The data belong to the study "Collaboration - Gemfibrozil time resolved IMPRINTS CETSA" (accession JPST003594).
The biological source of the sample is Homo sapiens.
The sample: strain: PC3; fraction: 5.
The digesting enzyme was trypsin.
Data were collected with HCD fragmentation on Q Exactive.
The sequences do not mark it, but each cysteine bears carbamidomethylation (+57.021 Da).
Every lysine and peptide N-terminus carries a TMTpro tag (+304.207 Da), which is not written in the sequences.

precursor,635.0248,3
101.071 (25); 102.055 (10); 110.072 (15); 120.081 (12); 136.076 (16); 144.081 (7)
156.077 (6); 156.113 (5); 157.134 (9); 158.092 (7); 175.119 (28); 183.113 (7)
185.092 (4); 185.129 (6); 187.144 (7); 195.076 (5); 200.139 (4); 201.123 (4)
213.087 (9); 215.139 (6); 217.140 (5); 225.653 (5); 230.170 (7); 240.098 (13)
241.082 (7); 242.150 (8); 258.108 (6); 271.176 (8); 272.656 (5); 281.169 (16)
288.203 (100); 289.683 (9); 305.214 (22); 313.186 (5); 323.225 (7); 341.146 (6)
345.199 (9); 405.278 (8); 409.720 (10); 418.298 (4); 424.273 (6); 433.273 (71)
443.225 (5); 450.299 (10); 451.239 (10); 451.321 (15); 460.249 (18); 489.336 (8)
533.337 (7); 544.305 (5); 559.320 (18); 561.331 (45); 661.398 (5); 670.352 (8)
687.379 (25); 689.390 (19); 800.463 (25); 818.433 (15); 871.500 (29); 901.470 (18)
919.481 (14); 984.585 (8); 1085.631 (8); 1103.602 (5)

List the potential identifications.
QQQETLAIQVGDLR
Chance of being right: 0.99

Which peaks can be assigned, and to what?
mz,ion
288.203,y2
433.273,b1
561.331,b2
871.500,y8
175.119,y1
800.463,y7
101.071,imm(Q)
687.379,y6
305.214,cleaved tag
689.390,b3
460.249,y4
559.320,y5
901.470,b5-H2O
818.433,b4
919.481,b5
240.098,QE-H2O internal
102.055,imm(E)
157.134,LA-CO internal
670.352,y6-NH3
242.150,IQ internal
405.278,a1
271.176,y2-NH3
984.585,y9
1085.631,y10
187.144,TL-CO internal
533.337,a2
158.092,y1-NH3
258.108,QE internal
215.139,TL internal
185.129,LA internal
443.225,y4-NH3
661.398,a3
544.305,b2-NH3
313.186,AIQ internal
1103.602,b7

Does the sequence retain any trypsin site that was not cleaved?
No site was missed.

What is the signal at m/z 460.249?
m/z: 460.249 | Ion: y4 | Description: the last 4 residues (GDLR), charge 1+